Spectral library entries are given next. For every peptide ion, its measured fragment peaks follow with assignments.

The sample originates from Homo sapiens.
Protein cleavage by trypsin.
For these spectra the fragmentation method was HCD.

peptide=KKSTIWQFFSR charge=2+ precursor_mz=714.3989
110.072 <46>
111.319 <13>
119.480 <13>
120.081 <42> <Imm-F>
129.094 <21>
129.103 <454>
136.076 <18>
147.113 <24>
171.114 <21>
175.121 <159> <y1>
179.475 <16>
185.166 <94>
201.125 <30>
213.162 <51>
217.989 <18>
222.161 <42>
240.172 <39> <b2-NH3>
250.990 <17>
257.199 <192> <b2>
262.154 <33> <y2>
308.207 <30>
315.204 <29>
322.189 <105>
403.622 <24>
409.224 <39> <y3>
417.246 <30>
517.686 <28>
556.293 <127> <y4>
558.365 <85> <b5>
560.752 <35>
571.323 <26>
601.605 <24>
609.052 <25>
650.349 <314> <y10++>
684.353 <150> <y5>
688.382 <41>
697.393 <25>
704.520 <26>
705.387 <100> <precursor-H2O++>
705.886 <165> <precursor-NH3++>
870.432 <568> <y6>
983.513 <196> <y7>
1014.486 <41>
1030.557 <42>
1084.561 <268> <y8>
1100.498 <35>
1136.556 <33>
1153.589 <52> <y9-H2O>
1171.595 <999> <y9>
1213.589 <50>
1299.693 <136> <y10>
ID confidence: 0.99

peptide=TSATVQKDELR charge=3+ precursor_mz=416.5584
101.071 <157> <Imm-Q>
102.055 <200> <Imm-E>
110.071 <246>
112.087 <205> <Imm-R-NH3>
116.071 <227>
120.081 <204>
129.102 <737>
130.086 <156>
131.081 <133> <int. SA-CO>
136.076 <299>
143.081 <152>
143.118 <474>
147.113 <256>
157.133 <90>
158.092 <359> <y1-NH3>
159.076 <164> <int. SA>
161.092 <538> <a2>
171.076 <204> <b2-H2O>
171.112 <106>
173.092 <104> <int. AT>
173.128 <235> <int. TV-CO>
175.119 <999> <y1>
183.112 <116> <int. TV-H2O>
189.087 <285> <b2>
197.129 <101>
201.123 <283> <int. TV>
204.134 <82>
229.117 <383>
240.134 <127>
242.113 <207> <b3-H2O>
254.149 <106>
260.123 <137> <b3>
271.179 <91> <y2-NH3>
272.170 <110>
277.655 <144>
278.157 <220>
288.203 <685> <y2>
316.150 <228>
353.184 <87>
359.111 <163>
382.208 <105>
383.755 <183>
385.710 <121> <y6-H2O++>
386.202 <232> <y6-NH3++>
398.252 <123>
399.235 <254> <y3-H2O>
411.917 <108>
444.254 <159> <y7++>
444.750 <95>
474.718 <88>
494.776 <239> <y8++>
530.292 <330> <y9++>
532.278 <325> <y4>
532.732 <89>
554.302 <91>
555.306 <158>
567.750 <235>
573.814 <267> <y10++>
660.369 <409> <y5>
662.335 <292>
703.367 <99>
771.397 <95> <y6-NH3>
788.426 <322> <y6>
887.497 <147> <y7>
ID confidence: 0.99

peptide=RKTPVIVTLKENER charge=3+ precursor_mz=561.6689
101.071 <130>
102.055 <187> <Imm-E>
110.072 <158>
120.081 <131>
129.102 <999>
130.086 <173>
136.076 <212>
142.110 <174>
147.113 <323>
169.133 <100>
173.128 <153>
175.119 <562> <y1>
178.053 <261>
183.113 <123>
185.164 <95>
187.144 <207>
197.128 <106>
199.180 <183>
200.139 <112>
201.123 <176>
204.135 <97>
210.025 <704>
212.020 <149>
215.139 <145>
248.160 <142>
252.036 <135>
258.144 <104>
260.196 <114>
277.692 <280>
291.690 <171> <b5++>
302.153 <207>
327.226 <153>
334.234 <657>
338.175 <182> <y5++>
338.935 <139>
341.224 <89>
348.232 <202> <b6++>
361.243 <110>
383.768 <212>
394.716 <122> <y6++>
418.203 <138> <y3>
445.242 <156> <y7++>
494.775 <97> <y8++>
547.246 <441> <y4>
552.773 <124>
554.379 <137> <a5>
555.665 <95> <precursor-H2O+++>
555.997 <122> <precursor-NH3+++>
563.293 <627>
582.373 <236> <b5>
612.337 <143>
656.407 <118>
657.405 <122>
667.459 <109> <a6>
675.342 <614> <y5>
681.437 <124>
695.456 <260> <b6>
721.362 <124>
766.523 <98>
788.428 <332> <y6>
794.523 <106> <b7>
889.474 <569> <y7>
895.421 <125>
988.541 <216> <y8>
ID confidence: 0.98

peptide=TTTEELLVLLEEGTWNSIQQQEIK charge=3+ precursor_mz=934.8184
120.081 <999>
129.103 <194> <y1-H2O>
130.087 <464> <y1-NH3>
136.076 <162>
147.113 <545> <y1>
155.082 <157>
159.092 <725> <Imm-W>
175.108 <259> <a2>
185.092 <170> <b2-H2O>
203.103 <222> <b2>
213.160 <148> <int. LV>
215.139 <219> <int. EL-CO>
227.176 <160> <int. LL>
230.114 <157>
243.134 <242> <int. EL>
244.166 <357>
259.093 <162> <int. EE>
260.197 <298> <y2>
267.150 <642>
286.140 <168> <b3-H2O>
287.135 <171>
295.144 <165>
360.139 <190> <int. TEE>
371.229 <214> <y3-H2O>
372.177 <168> <int. EEL>
389.240 <195> <y3>
517.300 <255> <y4>
555.350 <515>
562.235 <163> <b5>
615.405 <187>
628.331 <147> <y5-NH3>
639.299 <169>
645.358 <386> <y5>
657.310 <267> <b6-H2O>
675.321 <265> <b6>
733.348 <203>
752.385 <193>
756.391 <272> <y6-NH3>
770.395 <298> <b7-H2O>
773.415 <678> <y6>
788.404 <364> <b7>
804.398 <168>
851.450 <211>
869.464 <211> <b8-H2O>
875.448 <173>
880.416 <224>
886.500 <332> <y7>
887.477 <494> <b8>
941.553 <216>
973.532 <769> <y8>
995.442 <499>
1000.559 <229> <b9>
1022.515 <167>
1070.549 <213> <y9-NH3>
1087.575 <891> <y9>
1108.526 <157>
1150.576 <176>
1151.576 <256>
1250.650 <166>
1255.177 <181>
1273.654 <352> <y10>
1294.593 <148>
1397.714 <155>
1431.727 <215> <y12>
ID confidence: 0.99

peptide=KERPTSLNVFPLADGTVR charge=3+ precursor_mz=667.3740
120.082 <146> <Imm-F>
167.056 <13>
175.120 <53> <y1>
183.150 <62> <int. PL-CO>
186.125 <30> <int. NV-CO>
211.145 <51> <int. PL>
214.119 <13> <int. NV>
225.044 <28>
239.096 <16>
260.107 <28>
282.183 <29> <int. PLA>
285.012 <13>
299.063 <16>
355.071 <66>
359.030 <206>
388.167 <15>
393.243 <11>
397.212 <28> <int. PLAD>
414.247 <25> <b3>
414.734 <194> <y8++>
429.089 <57>
432.258 <174> <y4>
446.240 <14>
454.752 <11> <b8-H2O++>
455.247 <79> <b8-NH3++>
463.759 <186> <b8++>
478.785 <11>
488.271 <78> <y9++>
490.780 <48>
499.295 <134>
504.288 <28> <b9-H2O++>
504.780 <53> <b9-NH3++>
513.294 <249> <b9++>
514.787 <27>
537.294 <70>
547.287 <59> <y5>
564.318 <61>
572.832 <96>
578.315 <26> <b10-NH3++>
586.829 <123> <b10++>
618.322 <198> <y6>
658.344 <13>
681.374 <13> <b6-H2O>
731.408 <135> <y7>
746.412 <13>
784.462 <12>
798.416 <25>
810.449 <28> <y8-H2O>
811.442 <14> <y8-NH3>
812.462 <37> <b7>
828.461 <999> <y8>
897.482 <42>
926.511 <102> <b8>
956.559 <55>
957.548 <35>
959.542 <12>
975.528 <144> <y9>
977.539 <15>
997.588 <82> <a9>
1025.577 <125> <b9>
1073.579 <33>
1144.666 <45>
1145.649 <29>
1172.649 <113> <b10>
ID confidence: 0.99

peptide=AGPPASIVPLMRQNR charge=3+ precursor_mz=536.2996
120.081 <18>
127.087 <40> <int. GP-CO>
129.066 <15> <b2>
129.103 <14>
136.076 <59>
141.102 <26> <int. PA-CO>
155.081 <29> <int. GP>
169.097 <29> <int. PA>
173.129 <12> <int. SI-CO>
175.119 <46> <y1>
195.113 <14> <int. PP>
201.123 <12> <int. SI>
226.119 <30> <b3>
256.129 <21> <int. PAS>
259.140 <14>
265.164 <32>
266.150 <14> <int. PPA>
272.172 <28>
276.166 <12>
299.062 <24>
322.698 <15>
323.171 <13> <b4>
341.218 <15>
347.204 <88>
351.202 <19>
369.213 <24> <int. PASI>
399.714 <49>
446.272 <56>
449.241 <17> <y7-NH3++>
455.259 <19>
457.754 <36> <y7++>
461.263 <185> <y12+++>
466.266 <13> <int. PPASI>
468.280 <16> <int. PASIV>
469.277 <14>
493.613 <545> <y13+++>
497.705 <12>
507.286 <42> <y8++>
523.221 <15>
541.269 <13>
552.245 <18>
563.831 <41> <y9++>
582.756 <23>
596.756 <43>
604.856 <14>
607.347 <181> <y10++>
609.335 <59>
609.757 <13>
634.364 <15>
642.865 <229> <y11++>
644.389 <30>
682.392 <26> <y12-H2O++>
682.883 <32> <y12-NH3++>
691.390 <999> <y12++>
694.809 <21>
695.317 <29>
738.382 <21>
739.375 <14>
739.914 <39> <y13++>
740.420 <44> <y13++ M+1>
768.342 <13>
897.471 <74> <y7-NH3>
899.471 <14>
914.499 <32> <y7>
ID confidence: 0.99